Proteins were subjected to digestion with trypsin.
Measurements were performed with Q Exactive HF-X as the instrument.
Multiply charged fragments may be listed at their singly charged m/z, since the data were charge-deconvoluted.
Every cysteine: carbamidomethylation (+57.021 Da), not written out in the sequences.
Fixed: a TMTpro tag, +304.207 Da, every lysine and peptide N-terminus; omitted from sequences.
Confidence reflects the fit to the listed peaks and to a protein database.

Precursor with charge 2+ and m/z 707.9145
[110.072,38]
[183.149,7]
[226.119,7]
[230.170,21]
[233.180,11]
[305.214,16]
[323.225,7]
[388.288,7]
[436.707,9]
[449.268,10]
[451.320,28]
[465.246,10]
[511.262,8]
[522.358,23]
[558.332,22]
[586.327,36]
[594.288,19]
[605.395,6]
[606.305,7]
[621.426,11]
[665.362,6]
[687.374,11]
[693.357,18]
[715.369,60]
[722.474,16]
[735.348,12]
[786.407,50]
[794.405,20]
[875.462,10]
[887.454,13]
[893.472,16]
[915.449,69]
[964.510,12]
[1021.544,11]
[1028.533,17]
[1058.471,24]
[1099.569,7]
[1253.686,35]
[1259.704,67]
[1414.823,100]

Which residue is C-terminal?
The residue is lysine (K).

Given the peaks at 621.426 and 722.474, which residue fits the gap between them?
Gap 101.048: threonine (T), residue mass 101.048.

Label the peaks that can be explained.
tag ion 305.214; y1 451.320; b1 465.246; y2 522.358; b2 594.288; y3 621.426; a3 665.362; b3 693.357; y4 722.474; b4 794.405; b5-H2O 875.462; b5 893.472; b6 964.510; prec 1414.823

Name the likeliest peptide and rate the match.
1. CEVTVAK: 99%

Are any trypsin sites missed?
None were missed.

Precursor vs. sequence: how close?
We calculate m/z 707.9146, so the error is -0.2 ppm.